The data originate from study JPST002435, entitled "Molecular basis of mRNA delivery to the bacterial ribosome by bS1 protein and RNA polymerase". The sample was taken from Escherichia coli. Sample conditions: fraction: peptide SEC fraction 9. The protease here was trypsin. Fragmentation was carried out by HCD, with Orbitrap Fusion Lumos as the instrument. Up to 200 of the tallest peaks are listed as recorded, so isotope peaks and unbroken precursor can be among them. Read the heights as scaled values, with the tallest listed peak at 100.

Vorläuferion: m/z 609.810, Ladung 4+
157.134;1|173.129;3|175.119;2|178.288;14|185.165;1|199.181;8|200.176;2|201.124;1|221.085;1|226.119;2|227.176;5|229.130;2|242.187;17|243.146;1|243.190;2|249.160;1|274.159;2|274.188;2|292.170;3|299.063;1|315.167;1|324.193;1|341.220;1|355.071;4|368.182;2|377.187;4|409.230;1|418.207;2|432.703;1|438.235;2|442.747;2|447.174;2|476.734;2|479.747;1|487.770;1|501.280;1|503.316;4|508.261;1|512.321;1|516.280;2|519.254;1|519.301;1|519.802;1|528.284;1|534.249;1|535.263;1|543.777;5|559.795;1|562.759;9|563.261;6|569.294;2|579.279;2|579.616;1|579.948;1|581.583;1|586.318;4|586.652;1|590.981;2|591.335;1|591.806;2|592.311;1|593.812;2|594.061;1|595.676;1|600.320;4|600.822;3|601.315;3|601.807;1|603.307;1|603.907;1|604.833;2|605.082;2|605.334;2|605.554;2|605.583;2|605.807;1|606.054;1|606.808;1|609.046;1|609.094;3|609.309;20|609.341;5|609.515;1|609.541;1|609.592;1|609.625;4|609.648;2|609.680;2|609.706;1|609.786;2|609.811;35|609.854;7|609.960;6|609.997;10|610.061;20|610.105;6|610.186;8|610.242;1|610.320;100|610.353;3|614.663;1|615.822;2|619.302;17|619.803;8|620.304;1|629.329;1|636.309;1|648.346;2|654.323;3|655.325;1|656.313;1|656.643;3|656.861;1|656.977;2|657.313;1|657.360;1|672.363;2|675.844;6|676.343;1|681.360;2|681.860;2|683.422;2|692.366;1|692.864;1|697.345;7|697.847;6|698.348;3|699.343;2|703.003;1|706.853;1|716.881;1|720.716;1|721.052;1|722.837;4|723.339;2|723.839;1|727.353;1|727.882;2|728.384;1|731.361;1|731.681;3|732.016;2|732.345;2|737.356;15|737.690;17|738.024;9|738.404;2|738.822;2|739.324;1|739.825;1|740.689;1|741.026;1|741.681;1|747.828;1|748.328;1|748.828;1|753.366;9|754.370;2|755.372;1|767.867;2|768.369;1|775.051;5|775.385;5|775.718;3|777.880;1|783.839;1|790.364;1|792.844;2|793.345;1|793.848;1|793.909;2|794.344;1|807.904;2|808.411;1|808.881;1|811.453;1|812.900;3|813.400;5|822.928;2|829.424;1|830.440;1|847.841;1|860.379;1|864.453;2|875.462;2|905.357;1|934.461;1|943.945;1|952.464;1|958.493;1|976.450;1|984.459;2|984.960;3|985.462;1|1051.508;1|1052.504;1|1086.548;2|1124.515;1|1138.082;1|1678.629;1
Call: ILNKPMNM[Oxidation]QLLGDAQPHTGGER
Reliability: 98%
Competing matches: n/a
Modified residues: oxidation on M8
Intensity explained: 36%
Taxon: Escherichia coli
Measured neutral mass: 2435.211 Da
Fragment annotation: 175.119 -> y1, 199.181 -> a2, 226.119 -> internal QP, 227.176 -> b2, 243.146 -> internal NK, 324.193 -> b3-NH3, 341.220 -> b3, 368.182 -> y7-H2O(2+), 377.187 -> y7(2+), 418.207 -> y4, 432.703 -> y8-NH3(2+), 476.734 -> y9(2+), 479.747 -> b8(2+), 519.254 -> y5, 534.249 -> y10(2+), 535.263 -> b9-NH3(2+), 543.777 -> b9(2+), 562.759 -> y11(2+), 563.261 -> y11(2+) iso1, 591.806 -> b10-NH3(2+), 592.311 -> b10-NH3(2+) iso1, 593.812 -> p-CH4SO(4+), 594.061 -> p-CH4SO(4+) iso1, 600.320 -> b10(2+), 600.822 -> b10(2+) iso1, 605.554 -> p-NH3(4+), 605.807 -> p-NH3(4+) iso1, 606.054 -> p-NH3(4+) iso2, 609.811 -> p(4+), 619.302 -> y12(2+), 619.803 -> y12(2+) iso1, 620.304 -> y12(2+) iso2, 648.346 -> b11-NH3(2+), 656.313 -> y6, 656.643 -> y18(3+), 656.861 -> b11(2+), 656.977 -> y18(3+) iso1, 657.313 -> y18(3+) iso2, 657.360 -> b11(2+) iso1, 675.844 -> y13(2+), 676.343 -> y13(2+) iso1, 699.343 -> y19(3+), 731.361 -> y14-NH3(2+), 737.356 -> y20(3+), 737.690 -> y20(3+) iso1, 738.024 -> y20(3+) iso2, 753.366 -> y7, 754.370 -> y7 iso1, 755.372 -> y7 iso2, 775.051 -> y21(3+), 775.385 -> y21(3+) iso1, 775.718 -> y21(3+) iso2, 811.453 -> b7, 813.400 -> y15(2+), 934.461 -> y9-H2O, 952.464 -> y9, 958.493 -> b8, 984.459 -> y18(2+), 984.960 -> y18(2+) iso1, 985.462 -> y18(2+) iso2, 1086.548 -> b9, 1124.515 -> y11